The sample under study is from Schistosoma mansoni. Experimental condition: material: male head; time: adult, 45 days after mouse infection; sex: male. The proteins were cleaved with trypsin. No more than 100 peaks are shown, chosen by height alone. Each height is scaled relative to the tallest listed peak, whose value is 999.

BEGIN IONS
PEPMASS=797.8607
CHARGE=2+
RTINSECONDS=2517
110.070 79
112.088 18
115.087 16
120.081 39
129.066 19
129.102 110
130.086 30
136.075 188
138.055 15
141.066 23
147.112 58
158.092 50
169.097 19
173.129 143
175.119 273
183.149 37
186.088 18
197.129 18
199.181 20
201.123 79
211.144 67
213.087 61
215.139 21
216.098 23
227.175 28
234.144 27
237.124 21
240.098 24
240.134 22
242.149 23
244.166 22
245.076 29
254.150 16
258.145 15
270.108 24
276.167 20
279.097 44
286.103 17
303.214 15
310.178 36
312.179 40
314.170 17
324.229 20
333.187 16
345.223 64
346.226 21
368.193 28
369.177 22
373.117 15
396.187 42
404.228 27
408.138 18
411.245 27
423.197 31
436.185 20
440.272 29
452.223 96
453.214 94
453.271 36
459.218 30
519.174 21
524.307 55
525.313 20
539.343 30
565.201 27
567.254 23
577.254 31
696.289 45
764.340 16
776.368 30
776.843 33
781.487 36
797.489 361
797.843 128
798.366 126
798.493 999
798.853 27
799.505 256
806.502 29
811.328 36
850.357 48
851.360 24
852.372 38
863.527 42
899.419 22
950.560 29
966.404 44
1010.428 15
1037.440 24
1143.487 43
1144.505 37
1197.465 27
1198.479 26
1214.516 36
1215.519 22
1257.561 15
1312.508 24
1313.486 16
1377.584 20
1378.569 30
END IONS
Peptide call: TVYTYRDEDNYR
Confidence in the match: very strong
Close rivals: none
Share of listed intensity explained: 20%; Protein: DIF_5 (B8Y6H3); Position in protein: 53-64; Order not shown by the fragments: T1-V2, Y3-R6
Assignments: 175.12 = y1 | 452.22 = y3 | 567.25 = y4 | 696.29 = y5 | 811.33 = y6 | 201.12 = b2 | 899.42 = b7 | 1143.49 = b9 | 1257.56 = b10 | 158.09 = y1-NH3 | 1214.52 = y9-NH3 | 1377.58 = y10-NH3 | 173.13 = a2 | 112.09 = immonium R-NH3 | 136.08 = immonium Y | 1215.52 = y9-NH3 M+1